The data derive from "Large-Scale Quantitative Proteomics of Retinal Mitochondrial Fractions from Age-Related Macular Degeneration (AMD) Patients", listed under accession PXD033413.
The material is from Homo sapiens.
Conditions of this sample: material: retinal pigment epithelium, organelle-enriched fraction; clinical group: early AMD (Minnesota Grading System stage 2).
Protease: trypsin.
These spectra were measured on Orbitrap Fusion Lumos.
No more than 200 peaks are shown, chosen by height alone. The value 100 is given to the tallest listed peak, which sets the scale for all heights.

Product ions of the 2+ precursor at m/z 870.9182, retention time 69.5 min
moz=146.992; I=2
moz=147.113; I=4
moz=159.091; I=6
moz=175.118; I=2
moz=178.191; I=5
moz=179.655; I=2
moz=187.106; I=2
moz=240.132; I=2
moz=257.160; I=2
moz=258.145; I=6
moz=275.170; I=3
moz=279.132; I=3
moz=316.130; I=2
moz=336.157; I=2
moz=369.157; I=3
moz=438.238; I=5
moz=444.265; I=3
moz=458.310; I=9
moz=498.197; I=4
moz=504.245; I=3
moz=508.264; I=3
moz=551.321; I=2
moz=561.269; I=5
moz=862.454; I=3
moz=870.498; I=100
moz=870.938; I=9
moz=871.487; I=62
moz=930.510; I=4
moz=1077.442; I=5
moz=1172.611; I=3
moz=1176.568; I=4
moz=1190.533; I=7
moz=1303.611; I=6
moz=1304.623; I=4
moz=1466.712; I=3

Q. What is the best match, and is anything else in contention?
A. (pyro)-QAWEANQHELLYQK - 0.99

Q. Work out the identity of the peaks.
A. 147.11 y1, 275.17 y2, 438.24 y3, 551.32 y4, 930.51 y7, 1172.61 y9, 369.16 b3, 498.20 b4, 1077.44 b9, 1190.53 b10, 1303.61 b11, 257.16 y2-H2O, 258.15 y2-NH3, 316.13 int(WE), 159.09 immonium W, 1304.62 b11 13C

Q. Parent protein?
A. Major histocompatibility complex class I-related protein 1 (MR1, Q95460), residues 163 to 176.

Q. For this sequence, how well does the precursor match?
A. With a calculated m/z of 870.9206, the error comes to -2.8 ppm.

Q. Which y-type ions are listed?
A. y1, y2, y3, y4, y7 and y9.

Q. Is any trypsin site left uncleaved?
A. None were missed.